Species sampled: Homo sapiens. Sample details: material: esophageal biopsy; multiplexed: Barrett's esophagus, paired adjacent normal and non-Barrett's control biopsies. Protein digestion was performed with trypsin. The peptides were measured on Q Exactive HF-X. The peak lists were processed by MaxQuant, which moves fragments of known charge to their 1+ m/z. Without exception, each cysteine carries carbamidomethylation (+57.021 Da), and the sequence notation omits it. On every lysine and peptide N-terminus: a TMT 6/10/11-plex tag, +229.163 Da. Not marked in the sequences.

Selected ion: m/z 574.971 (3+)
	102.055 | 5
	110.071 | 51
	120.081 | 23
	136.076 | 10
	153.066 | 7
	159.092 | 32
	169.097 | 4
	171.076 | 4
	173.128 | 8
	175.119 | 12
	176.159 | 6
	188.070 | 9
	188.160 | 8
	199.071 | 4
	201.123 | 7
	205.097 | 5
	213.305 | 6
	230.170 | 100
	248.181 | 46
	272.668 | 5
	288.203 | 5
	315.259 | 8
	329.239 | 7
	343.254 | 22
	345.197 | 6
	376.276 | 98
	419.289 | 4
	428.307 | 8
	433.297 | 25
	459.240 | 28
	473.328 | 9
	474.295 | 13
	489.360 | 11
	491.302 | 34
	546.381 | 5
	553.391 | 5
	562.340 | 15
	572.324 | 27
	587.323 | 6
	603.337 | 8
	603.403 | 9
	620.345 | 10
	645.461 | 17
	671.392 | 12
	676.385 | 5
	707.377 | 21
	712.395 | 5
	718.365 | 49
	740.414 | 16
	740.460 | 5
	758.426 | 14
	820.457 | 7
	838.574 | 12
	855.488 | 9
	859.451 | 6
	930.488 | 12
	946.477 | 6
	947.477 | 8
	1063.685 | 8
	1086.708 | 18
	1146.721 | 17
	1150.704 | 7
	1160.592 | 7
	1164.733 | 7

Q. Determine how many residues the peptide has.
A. Peptide length = 11 residues.

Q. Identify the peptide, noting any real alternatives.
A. IMEDLDTNADK
Posterior probability: 99%
Lower-ranked matches: none found

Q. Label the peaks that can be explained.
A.
y1 +K	376.276
y2 +D	491.302
y3 +A	562.340
y4 +N	676.385
b1 +I	343.254
b2 +M	474.295
b3 +E	603.337
b4 +D	718.365
b6 +LD	946.477
y3-H2O++	272.668
a1	315.259
immonium E	102.055
whole tag	230.170